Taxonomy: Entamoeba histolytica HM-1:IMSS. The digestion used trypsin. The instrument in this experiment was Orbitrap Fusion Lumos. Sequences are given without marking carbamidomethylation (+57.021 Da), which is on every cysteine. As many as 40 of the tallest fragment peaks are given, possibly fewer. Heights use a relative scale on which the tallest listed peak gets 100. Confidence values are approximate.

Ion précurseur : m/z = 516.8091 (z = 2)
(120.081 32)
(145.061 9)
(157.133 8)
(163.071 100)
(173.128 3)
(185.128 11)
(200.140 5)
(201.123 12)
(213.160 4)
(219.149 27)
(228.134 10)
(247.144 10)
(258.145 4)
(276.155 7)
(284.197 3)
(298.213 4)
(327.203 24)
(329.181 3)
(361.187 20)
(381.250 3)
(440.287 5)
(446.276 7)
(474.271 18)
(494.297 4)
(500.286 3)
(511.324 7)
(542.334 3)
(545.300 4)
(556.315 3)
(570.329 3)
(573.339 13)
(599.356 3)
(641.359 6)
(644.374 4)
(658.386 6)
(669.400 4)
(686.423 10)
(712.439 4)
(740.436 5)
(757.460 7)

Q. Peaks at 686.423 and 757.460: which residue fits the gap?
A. The observed gap, 71.037, agrees with the residue mass of alanine (A), 71.037.

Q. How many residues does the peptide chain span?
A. The peptide is 10 residues long.

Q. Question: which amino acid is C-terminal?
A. G = glycine.

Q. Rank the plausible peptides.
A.
1. FVNLVLALSG 0.99

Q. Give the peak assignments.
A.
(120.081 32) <imm. F>
(145.061 9) <y2-H2O>
(157.133 8) <internal LA-CO>
(163.071 100) <y2>
(173.128 3) <internal LS-CO>
(185.128 11) <internal LA>
(200.140 5) <internal NL-CO>
(201.123 12) <internal LS>
(213.160 4) <internal LV>
(219.149 27) <a2>
(228.134 10) <internal NL>
(247.144 10) <b2>
(258.145 4) <y3-H2O>
(276.155 7) <y3>
(284.197 3) <internal VLA>
(298.213 4) <internal LAL>
(327.203 24) <internal VNL>
(329.181 3) <y4-H2O>
(361.187 20) <b3>
(381.250 3) <?>
(440.287 5) <internal NLVL>
(446.276 7) <a4>
(474.271 18) <b4>
(494.297 4) <?>
(500.286 3) <?>
(511.324 7) <?>
(542.334 3) <?>
(545.300 4) <?>
(556.315 3) <b5-NH3>
(570.329 3) <?>
(573.339 13) <b5>
(599.356 3) <?>
(641.359 6) <?>
(644.374 4) <?>
(658.386 6) <?>
(669.400 4) <b6-NH3>
(686.423 10) <b6>
(712.439 4) <?>
(740.436 5) <b7-NH3>
(757.460 7) <b7>

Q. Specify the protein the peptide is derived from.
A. Grainin 2 (EHI_167310, A0A8U0WPU5), residues 204 to 213 (shared; other genes: 1).

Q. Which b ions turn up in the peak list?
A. b2, b3, b4, b5, b6 and b7.

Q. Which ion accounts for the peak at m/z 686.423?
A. m/z 686.423 = b6; the first 6 residues (FVNLVL), charge 1+.

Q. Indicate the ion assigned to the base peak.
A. Ion y2 is the peak at m/z 163.071: the last 2 residues (SG), charge 1+.